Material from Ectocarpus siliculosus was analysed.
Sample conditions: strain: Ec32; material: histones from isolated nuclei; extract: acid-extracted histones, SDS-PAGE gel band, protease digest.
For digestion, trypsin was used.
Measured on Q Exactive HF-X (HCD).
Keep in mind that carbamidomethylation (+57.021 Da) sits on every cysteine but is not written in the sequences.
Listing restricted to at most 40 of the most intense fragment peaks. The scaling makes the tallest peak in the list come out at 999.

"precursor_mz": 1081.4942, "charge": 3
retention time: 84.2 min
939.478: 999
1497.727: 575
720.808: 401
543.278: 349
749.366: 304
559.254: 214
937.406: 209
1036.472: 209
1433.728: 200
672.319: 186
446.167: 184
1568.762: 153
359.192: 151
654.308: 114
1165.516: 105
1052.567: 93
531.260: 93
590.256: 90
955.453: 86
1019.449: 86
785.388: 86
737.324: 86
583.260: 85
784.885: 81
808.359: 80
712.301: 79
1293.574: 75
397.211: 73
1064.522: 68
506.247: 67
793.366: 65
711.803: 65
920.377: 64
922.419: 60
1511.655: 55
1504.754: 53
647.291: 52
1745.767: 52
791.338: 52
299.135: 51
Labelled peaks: 299.135 PSN internal, 359.192 y3, 397.211 PGIE internal, 446.167 PSNM[Oxidation] internal, 543.278 y5, 559.254 PSNM[Oxidation]I internal, 590.256 b5, 654.308 y6-H2O, 672.319 y6, 737.324 b6, 749.366 y14 2+, 784.885 y15 2+, 785.388 y15 2+ isotope, 791.338 b7-NH3, 808.359 b7, 920.377 b8-NH3, 937.406 b8, 939.478 y9, 1019.449 b9-NH3, 1036.472 b9, 1052.567 y10, 1165.516 b10, 1293.574 b11, 1433.728 y14-CH4SO, 1497.727 y14, 1504.754 y15-CH4SO, 1511.655 b13, 1568.762 y15
Best hit: NPTNYFAEVEQM[Oxidation]AYAPSNM[Oxidation]IPGIEPSPDK
Match probability: 99%
Mods: oxidation on M12 and oxidation on M19
Molecular formula: C142H212N34O49S2
Calculated mass: 3241.4584 Da
Matched intensity: 81%
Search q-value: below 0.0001
Protein: Catalase (CAT, D7G1K9)
Residues: 318-346
Taxon: Ectocarpus siliculosus
Measured neutral mass: 3241.461 Da
Order taken from the database: N1-Y5, M12-A13, P16-M19, P21-I23, P25-S26, P27-K29